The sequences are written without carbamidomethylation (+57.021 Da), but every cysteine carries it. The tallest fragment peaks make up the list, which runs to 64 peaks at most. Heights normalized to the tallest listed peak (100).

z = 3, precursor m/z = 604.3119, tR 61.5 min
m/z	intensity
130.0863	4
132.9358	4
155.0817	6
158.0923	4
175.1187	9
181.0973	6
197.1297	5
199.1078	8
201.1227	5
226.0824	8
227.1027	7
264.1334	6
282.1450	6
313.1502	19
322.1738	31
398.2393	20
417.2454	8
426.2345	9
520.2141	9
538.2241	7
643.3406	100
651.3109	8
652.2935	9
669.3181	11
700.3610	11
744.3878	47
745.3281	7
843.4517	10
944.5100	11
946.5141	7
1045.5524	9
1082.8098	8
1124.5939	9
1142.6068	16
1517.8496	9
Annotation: {"175.1187": "y1", "417.2454": "y3", "643.3406": "y5", "322.1738": "y5²⁺", "744.3878": "y6", "843.4517": "y7", "944.5100": "y8", "1045.5524": "y9", "1142.6068": "y10", "669.3181": "b7", "158.0923": "y1-NH3", "1124.5939": "y10-H2O", "226.0824": "b2-H2O", "538.2241": "b6-H2O", "651.3109": "b7-H2O", "652.2935": "b7-NH3", "313.1502": "a3", "155.0817": "int. PG", "181.0973": "int. PT-H2O", "199.1078": "int. PT", "201.1227": "int. TV", "227.1027": "int. PE", "426.2345": "int. PGTGI"}
Proposed sequence: ENPGTGIPTTVTPEIER
Assignment confidence: 99%
Modifications: none | Chemical formula: C77H127N21O29 | Monoisotopic mass: 1809.9109 Da | Explained intensity: 79% | Cleavages seen: 8 of 16 | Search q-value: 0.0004 | Protein's organism: Mus musculus | Precursor neutral mass: 1809.914 Da

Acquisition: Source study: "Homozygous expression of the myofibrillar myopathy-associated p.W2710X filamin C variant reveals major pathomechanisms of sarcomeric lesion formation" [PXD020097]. Sample organism: Mus musculus. Sample conditions: material: soleus muscle fiber sarcoplasm, laser-microdissected; extract: tryptic digest. Digestion of the proteins employed trypsin. Mass spectrometer: Q Exactive.